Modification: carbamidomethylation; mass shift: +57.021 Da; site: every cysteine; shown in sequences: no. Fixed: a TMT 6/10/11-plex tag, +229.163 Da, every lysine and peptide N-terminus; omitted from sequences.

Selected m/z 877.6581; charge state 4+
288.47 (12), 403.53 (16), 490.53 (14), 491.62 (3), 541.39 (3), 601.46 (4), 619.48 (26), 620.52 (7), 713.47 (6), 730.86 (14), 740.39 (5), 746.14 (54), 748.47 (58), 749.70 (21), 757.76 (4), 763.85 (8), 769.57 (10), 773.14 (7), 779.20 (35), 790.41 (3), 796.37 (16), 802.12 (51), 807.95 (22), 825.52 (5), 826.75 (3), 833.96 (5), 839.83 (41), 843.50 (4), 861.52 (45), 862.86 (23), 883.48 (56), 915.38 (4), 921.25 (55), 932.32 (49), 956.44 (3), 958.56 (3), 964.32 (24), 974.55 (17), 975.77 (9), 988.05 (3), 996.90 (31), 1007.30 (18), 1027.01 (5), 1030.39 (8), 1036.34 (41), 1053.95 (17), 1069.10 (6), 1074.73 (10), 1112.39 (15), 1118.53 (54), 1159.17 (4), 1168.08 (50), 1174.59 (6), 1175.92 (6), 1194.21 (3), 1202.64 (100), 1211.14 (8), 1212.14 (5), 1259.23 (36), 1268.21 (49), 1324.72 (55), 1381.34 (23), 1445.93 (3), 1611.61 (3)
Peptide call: CGLGQENS(+79.97)DNEHLVENEVSLLLEESDLR, fair, 80%; or CGLGQENSDNEHLVENEVS(+79.97)LLLEESDLR, speculative, 15%
The doubt is over which residue is modified.
Protein: Transcriptional regulator ATRX (ATRX, P46100)
Location: 627-654
Protein's organism: Homo sapiens
Fragment annotation (first sequence): 288.47 [y2] | 403.53 [y3] | 490.53 [y4] | 491.62 [y4 13C] | 601.46 [y5-H2O] | 619.48 [y5] | 620.52 [y5 13C] | 748.47 [y6] | 843.50 [y7-H2O] | 861.52 [y7] | 932.32 [b14^2+] | 956.44 [y8-H2O] | 974.55 [y8] | 996.90 [b15^2+] | 1069.10 [b17-H3PO4^2+] | 1174.59 [y10] | 1211.14 [b19^2+]

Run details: The origin of the sample is Homo sapiens. Sample conditions: strain: HEK293T; material: cells; extract: phosphopeptide enrichment (Fe-NTA); fraction: 3. Digestion of the proteins employed trypsin. The measurements used Orbitrap Fusion Lumos as the mass spectrometer and CID for fragmentation. Fragment masses are of low resolution, good to about 0.5 m/z.